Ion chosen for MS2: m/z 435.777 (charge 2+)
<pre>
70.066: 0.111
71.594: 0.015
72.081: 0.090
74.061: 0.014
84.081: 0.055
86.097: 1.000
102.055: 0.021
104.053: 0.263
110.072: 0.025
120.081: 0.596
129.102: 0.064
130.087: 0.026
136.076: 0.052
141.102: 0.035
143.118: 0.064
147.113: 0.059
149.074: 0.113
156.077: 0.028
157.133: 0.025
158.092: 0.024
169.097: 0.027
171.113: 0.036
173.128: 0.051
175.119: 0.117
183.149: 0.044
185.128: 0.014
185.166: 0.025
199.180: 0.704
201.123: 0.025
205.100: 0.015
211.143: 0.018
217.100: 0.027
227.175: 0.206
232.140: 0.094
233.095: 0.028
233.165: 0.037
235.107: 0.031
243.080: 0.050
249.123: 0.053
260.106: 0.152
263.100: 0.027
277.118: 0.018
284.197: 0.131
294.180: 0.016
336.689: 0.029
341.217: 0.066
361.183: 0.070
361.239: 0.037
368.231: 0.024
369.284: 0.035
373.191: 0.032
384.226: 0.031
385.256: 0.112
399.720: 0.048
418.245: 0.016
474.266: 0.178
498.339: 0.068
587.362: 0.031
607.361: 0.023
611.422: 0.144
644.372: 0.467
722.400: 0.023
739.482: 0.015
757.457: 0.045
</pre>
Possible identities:
#1 LLGIIEGR (confidence 0.90)
Chemical formula: C39H71N11O11
Calculated monoisotopic mass: 869.5335 Da
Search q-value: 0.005
From protein: Uncharacterized protein (PSYICH_LOCUS4384, A0A9P0CR35)
Taxon: Psylliodes chrysocephalus
Precursor neutral mass: 869.539 Da
Peptide ends: one end was not made by the enzyme
Ion assignments: 86.097 Imm-L/I, 199.180 a2, 644.372 y6, 227.175 b2, 474.266 y4, 284.197 b3, 175.119 y1, 232.140 y2, 361.183 y3, 143.118 internal-LG-28, 757.457 y7, 171.113 internal-LG, 158.092 y1-17, 102.055 Imm-E, 294.180 y5(2+)

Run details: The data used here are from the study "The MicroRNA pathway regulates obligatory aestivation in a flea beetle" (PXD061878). Sample origin: Psylliodes chrysocephalus. Experimental condition: material: whole body, adult females (pool of 4). Digest: trypsin. MS instrument: Q Exactive | fragmentation: HCD.